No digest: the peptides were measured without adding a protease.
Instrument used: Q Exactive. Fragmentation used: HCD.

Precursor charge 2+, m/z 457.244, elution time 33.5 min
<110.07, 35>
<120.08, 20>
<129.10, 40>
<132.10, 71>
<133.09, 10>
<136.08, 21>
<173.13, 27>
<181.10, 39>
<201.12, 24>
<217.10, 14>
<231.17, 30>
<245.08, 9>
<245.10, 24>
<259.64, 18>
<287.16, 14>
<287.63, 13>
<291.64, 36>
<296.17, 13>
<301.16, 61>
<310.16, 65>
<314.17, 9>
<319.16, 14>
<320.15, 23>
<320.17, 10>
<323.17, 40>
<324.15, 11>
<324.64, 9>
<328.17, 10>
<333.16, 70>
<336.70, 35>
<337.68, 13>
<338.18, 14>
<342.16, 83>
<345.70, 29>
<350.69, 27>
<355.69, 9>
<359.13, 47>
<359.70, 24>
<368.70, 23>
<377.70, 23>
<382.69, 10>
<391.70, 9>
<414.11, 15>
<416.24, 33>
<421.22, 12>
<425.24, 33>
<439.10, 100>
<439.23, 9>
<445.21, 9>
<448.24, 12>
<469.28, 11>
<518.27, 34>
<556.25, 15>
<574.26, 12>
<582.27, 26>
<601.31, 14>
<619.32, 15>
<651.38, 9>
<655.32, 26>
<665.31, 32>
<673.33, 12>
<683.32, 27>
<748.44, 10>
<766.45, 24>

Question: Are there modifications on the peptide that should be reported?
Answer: Yes, list oxidation on M1.

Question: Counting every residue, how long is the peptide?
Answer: Length: 8 residues.

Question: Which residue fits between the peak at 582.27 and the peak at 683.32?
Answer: The residue matching the gap of 101.05 is threonine (T), residue mass 101.05.

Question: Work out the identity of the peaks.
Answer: 110.07 (immonium H), 132.10 (y1), 181.10 (b2-CH4SO), 217.10 (a2), 231.17 (y2), 245.10 (b2), 291.64 (b5++), 320.17 (int(TVH-H2O)), 333.16 (b6-H2O++), 338.18 (int(TVH)), 342.16 (b6++), 382.69 (b7-H2O++), 391.70 (b7++), 425.24 (precursor-CH4SO++), 445.21 (b4), 448.24 (precursor-H2O++), 469.28 (y4), 518.27 (b5-CH4SO), 582.27 (b5), 619.32 (b6-CH4SO), 651.38 (y6-H2O), 655.32 (a6), 665.31 (b6-H2O), 683.32 (b6), 748.44 (y7-H2O), 766.45 (y7)

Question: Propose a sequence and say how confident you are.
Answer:
1. M[+15.9949]PTVHTVL | 99%

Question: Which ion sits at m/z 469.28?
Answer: The ion observed at m/z 469.28 is y4. It represents the last 4 residues (HTVL), charge 1+.

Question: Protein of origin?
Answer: Activity-dependent neuroprotector homeobox protein 2 (ADNP2, Q6IQ32), residues 901 to 908.

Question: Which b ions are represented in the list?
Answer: b2, b4, b5, b6 and b7.